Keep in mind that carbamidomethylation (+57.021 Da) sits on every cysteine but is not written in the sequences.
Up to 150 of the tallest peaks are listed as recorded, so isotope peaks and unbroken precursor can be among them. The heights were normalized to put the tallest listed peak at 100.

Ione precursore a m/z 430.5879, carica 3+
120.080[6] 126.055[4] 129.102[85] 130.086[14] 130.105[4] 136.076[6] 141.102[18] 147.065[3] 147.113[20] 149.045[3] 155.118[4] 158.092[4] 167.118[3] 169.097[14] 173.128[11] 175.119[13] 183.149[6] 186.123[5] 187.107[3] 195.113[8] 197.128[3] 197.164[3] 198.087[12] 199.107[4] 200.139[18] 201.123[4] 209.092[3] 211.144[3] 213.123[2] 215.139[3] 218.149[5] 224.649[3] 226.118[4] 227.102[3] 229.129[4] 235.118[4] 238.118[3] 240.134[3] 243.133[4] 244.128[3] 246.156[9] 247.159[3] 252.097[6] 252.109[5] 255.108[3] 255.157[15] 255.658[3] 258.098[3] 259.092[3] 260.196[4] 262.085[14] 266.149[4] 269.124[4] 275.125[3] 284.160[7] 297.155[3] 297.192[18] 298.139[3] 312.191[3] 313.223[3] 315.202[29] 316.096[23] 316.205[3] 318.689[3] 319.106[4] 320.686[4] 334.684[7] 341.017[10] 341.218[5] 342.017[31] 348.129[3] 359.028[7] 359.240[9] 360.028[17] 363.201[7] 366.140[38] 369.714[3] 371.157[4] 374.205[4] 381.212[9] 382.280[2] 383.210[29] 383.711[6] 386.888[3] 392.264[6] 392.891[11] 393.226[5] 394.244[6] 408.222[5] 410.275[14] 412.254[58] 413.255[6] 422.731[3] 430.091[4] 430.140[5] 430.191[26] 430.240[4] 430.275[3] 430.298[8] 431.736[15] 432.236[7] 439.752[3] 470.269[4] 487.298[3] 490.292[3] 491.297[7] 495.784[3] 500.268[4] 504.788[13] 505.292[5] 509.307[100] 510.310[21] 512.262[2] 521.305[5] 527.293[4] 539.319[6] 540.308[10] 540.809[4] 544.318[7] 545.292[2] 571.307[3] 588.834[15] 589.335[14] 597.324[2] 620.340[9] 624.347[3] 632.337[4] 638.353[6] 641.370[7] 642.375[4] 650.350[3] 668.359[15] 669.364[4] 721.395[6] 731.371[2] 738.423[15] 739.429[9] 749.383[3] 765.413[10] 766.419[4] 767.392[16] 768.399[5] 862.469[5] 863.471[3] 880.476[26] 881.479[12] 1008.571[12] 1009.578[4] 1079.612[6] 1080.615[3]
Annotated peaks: 147.11 (y1 +K); 218.15 (y2 +A); 315.20 (y3 +P); 412.25 (y4 +P); 509.31 (y5 +P); 255.16 (y5^2); 638.35 (y6 +E); 767.39 (y7 +E); 880.48 (y8 +I); 1008.57 (y9 +K); 504.79 (y9^2); 1079.61 (y10 +A); 540.31 (y10^2); 588.83 (y11^2 +P); 392.89 (y11^3); 211.14 (b2 +IP); 410.28 (b4 +AK); 439.75 (b8^2); 129.10 (y1-H2O); 130.09 (y1-NH3); 200.14 (y2-H2O); 201.12 (y2-NH3); 297.19 (y3-H2O); 394.24 (y4-H2O); 620.34 (y6-H2O); 749.38 (y7-H2O); 862.47 (y8-H2O); 495.78 (y9-H2O^2); 392.26 (b4-H2O); 197.13 (b4-NH3^2); 183.15 (a2); 382.28 (a4); 266.15 (int PPA); 313.22 (int AKI); 363.20 (int PPPA); 500.27 (int KIEE); 539.32 (int PAKIE); 668.36 (int PAKIEE); 130.11 (y1-H2O+i); 255.66 (y5^2+i); 316.21 (y3+i); 393.23 (y11^3+i); 413.26 (y4+i); 505.29 (y9^2+i); 510.31 (y5+i); 540.81 (y10^2+i); 589.34 (y11^2+i); 669.36 (int PAKIEE+i); 768.40 (y7+i); 863.47 (y8-H2O+i); 881.48 (y8+i); 1009.58 (y9+i); 1080.62 (y10+i)
Suggested sequence: IPAKIEEPPPAK (confidence 0.99)
Modified residues: none; Formula: C60H100N14O17; Explained intensity: 52%; Backbone bonds with an ion: 11 of 11; Protein: Titin (TTN, Q8WZ42); Protein's organism: Homo sapiens; Measured neutral mass: 1288.742 Da; Residues whose order the peaks leave open: none

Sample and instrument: Species: Homo sapiens. The digesting enzyme was trypsin. Fragmentation method: HCD.